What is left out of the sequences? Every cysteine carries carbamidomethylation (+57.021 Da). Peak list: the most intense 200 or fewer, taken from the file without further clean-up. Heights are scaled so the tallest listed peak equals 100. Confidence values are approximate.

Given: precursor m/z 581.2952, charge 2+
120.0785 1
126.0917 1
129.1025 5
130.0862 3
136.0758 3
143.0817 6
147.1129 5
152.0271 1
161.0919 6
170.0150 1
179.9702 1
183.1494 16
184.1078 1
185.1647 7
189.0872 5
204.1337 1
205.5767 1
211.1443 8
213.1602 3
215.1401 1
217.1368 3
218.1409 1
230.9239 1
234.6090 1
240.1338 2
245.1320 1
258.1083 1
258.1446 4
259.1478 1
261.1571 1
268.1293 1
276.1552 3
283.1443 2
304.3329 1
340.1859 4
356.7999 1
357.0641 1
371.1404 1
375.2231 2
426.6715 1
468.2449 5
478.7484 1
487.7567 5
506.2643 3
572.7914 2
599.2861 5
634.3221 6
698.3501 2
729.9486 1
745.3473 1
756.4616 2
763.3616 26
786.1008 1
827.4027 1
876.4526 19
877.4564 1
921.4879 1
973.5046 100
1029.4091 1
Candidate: STPLEQMVEK
Conf.: 0.99
PTMs: none
Calculated monoisotopic mass: 1160.5747 Da
Mass error: +1.0 ppm
Intensity explained: 80%
From protein: Elongation of fatty acids protein (PF3D7_0605900, C6KSQ7)
Taxon: Plasmodium falciparum
Residues whose order the peaks leave open: S1-T2
Annotation: 147.1129 y1, 276.1552 y2, 375.2231 y3, 506.2643 y4, 634.3221 y5, 763.3616 y6, 876.4526 y7, 973.5046 y8, 189.0872 b2, 129.1025 y1-H2O, 130.0862 y1-NH3, 268.1293 b3-H2O, 161.0919 a2, 258.1446 a3, 183.1494 int PL-CO, 211.1443 int PL, 258.1083 int EQ, 340.1859 int PLE, 468.2449 int PLEQ, 599.2861 int PLEQM, 698.3501 int PLEQMV, 259.1478 a3 isotope, 877.4564 y7 isotope

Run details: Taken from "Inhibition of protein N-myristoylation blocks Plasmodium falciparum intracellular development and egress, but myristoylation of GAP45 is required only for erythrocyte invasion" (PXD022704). Sample: Plasmodium falciparum 3D7. The study tests how inhibiting N-myristoyltransferase with IMP-1002 during schizogony affects protein myristoylation in synchronized blood-stage Plasmodium falciparum. Parasites were metabolically labelled with the myristic acid analogue YnMyr for 11 hours (34 to 45 hours post-invasion) in the presence of IMP-1002 or DMSO. Labelled proteins were click-tagged, enriched on neutravidin and quantified label-free, with 3 biological replicates each injected 3 times. Conditions of this sample: strain: 3D7; material: schizont-stage parasites (saponin-lysed infected erythrocytes); treatment: vehicle (DMSO); time: 11 hours labelling, 34 to 45 hours post-invasion; medium: RPMI 1640 with Albumax II; extract: YnMyr-labelled proteins, neutravidin enriched. The digestion used trypsin. The mass spectrometer was Q Exactive.